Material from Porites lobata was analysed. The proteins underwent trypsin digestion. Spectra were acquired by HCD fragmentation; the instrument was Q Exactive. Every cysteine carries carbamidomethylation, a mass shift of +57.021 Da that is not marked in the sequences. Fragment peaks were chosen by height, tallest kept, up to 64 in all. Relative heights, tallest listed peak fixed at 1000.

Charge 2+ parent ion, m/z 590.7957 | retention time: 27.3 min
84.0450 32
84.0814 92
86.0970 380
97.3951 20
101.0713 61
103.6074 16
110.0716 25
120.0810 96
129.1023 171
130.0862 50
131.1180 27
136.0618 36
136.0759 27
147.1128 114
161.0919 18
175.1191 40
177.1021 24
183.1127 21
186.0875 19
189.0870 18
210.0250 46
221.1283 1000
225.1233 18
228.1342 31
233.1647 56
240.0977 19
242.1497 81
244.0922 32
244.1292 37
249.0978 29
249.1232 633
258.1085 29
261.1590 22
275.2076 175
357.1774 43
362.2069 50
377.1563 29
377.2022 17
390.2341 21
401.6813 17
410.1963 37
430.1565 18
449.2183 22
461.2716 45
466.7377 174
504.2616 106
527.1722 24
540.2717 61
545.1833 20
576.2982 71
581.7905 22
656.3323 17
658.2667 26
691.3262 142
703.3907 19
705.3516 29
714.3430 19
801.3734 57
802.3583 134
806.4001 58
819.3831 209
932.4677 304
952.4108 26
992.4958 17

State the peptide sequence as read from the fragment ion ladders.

With a charge of 2+, the precursor at m/z 590.7957 amounts to 1179.577 Da as a neutral molecule.

y ladder, read from the C-terminal end, beginning with water plus a proton (19.018):
y1 147.1128: +128.0950 = K
y2 275.2076: +128.0948 = K
y3 390.2341: +115.0265 = D
y4 461.2716: +71.0375 = A
y5 576.2982: +115.0266 = D
y6 691.3262: +115.0280 = D
y7 819.3831: +128.0569 = Q
y8 932.4677: +113.0846 = L/I
From the final y ion to the full peptide (MH+): 248.12 = a gap, perhaps F + T

With a proton (1.007) as the starting point, the b ladder from the N-terminus reads:
b2 249.1232: +248.1159 = a gap, perhaps F + T
b3 362.2069: +113.0837 = L/I

Reading, N- to C-terminus: {248.1159}LQDDADKK (unresolved stretches are given as masses). Leu and Ile weigh the same, so both are written L.

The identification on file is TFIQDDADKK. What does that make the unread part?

Gap 248.1159 -> TF (248.116)
Calculated mass 1179.577 Da; observed 1179.577 Da.

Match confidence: confident, 99%
Fragment annotation: imm(Q-NH3) 84.0450, imm(K-NH3) 84.0814, imm(L/I) 86.0970, imm(Q) 101.0713, imm(F) 120.0810, y1-H2O 129.1023, y1-NH3 130.0862, y1 147.1128, a2 221.1283, int. FI-CO 233.1647, int. IQ 242.1497, int. QD 244.0922, int. DK 244.1292, b2 249.1232, int. FI 261.1590, y2 275.2076, int. IQD 357.1774, b3 362.2069, y3 390.2341, y7-NH3^2+ 401.6813, y7^2+ 410.1963, int. QDDA 430.1565, y4 461.2716, y8^2+ 466.7377, y9^2+ 540.2717, y5 576.2982, prec-H2O^2+ 581.7905, y6 691.3262, y7-H2O 801.3734, y7-NH3 802.3583, y7 819.3831, y8 932.4677